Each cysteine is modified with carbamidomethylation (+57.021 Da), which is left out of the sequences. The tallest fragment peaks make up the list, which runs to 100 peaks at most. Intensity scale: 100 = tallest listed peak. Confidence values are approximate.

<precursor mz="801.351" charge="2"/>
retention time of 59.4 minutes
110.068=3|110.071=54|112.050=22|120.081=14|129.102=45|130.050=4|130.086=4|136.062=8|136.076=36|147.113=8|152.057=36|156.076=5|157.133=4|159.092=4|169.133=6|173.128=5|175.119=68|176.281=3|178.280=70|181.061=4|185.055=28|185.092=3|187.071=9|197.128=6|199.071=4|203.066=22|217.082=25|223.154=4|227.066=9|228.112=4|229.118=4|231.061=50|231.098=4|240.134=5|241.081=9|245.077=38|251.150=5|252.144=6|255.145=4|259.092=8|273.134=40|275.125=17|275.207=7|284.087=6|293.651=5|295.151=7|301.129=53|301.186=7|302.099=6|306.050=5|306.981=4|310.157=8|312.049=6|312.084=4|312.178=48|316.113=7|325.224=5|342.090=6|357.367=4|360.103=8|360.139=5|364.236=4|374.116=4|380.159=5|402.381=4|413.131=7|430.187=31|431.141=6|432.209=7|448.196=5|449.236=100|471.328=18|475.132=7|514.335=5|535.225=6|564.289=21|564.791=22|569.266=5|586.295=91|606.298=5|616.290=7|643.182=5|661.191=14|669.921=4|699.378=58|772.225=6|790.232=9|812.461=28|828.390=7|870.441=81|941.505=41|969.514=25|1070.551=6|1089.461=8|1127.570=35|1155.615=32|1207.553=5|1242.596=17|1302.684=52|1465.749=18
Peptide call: DDEDGEELLHHHR (99%)
Mods: none | Chemical formula: C65H96N22O26 | Calculated mass: 1600.6866 Da | Share of listed intensity explained: 52% | Bonds covered: 11 of 12 | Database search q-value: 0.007 | Measured neutral mass: 1600.687 Da | Specificity: one end was not made by the enzyme
Assignments: 449.236 y3 | 586.295 y4 | 175.119 y1 | 699.378 y5 | 110.071 imm. H | 231.061 b2 | 312.178 y2 | 941.505 y7 | 245.077 int. DE | 1127.570 y9 | 812.461 y6 | 217.082 int. DE-CO | 564.791 y9++ M+1 | 203.066 a2 | 564.289 y9++ | 1242.596 y10 | 275.125 int. HH | 661.191 b6 | 790.232 b7 | 227.066 int. DE-H2O | 241.081 int. EE-H2O | 187.071 int. GE | 259.092 int. EE | 360.103 b3 | 316.113 int. GEE | 475.132 b4 | 295.151 y2-NH3 | 432.209 y3-NH3 | 431.141 int. EDGE | 284.087 int. EDG-H2O | 1070.551 y8 | 342.090 b3-H2O | 772.225 b7-H2O | 302.099 int. EDG | 643.182 b6-H2O | 251.150 int. LH | 569.266 y4-NH3 | 231.098 int. EE-CO | 364.236 int. LLH | 223.154 int. LH-CO

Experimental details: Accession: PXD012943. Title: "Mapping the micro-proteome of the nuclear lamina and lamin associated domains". organism=Mus musculus. enzyme=trypsin. The fragmentation method was HCD, and the measurements were made on LTQ Orbitrap.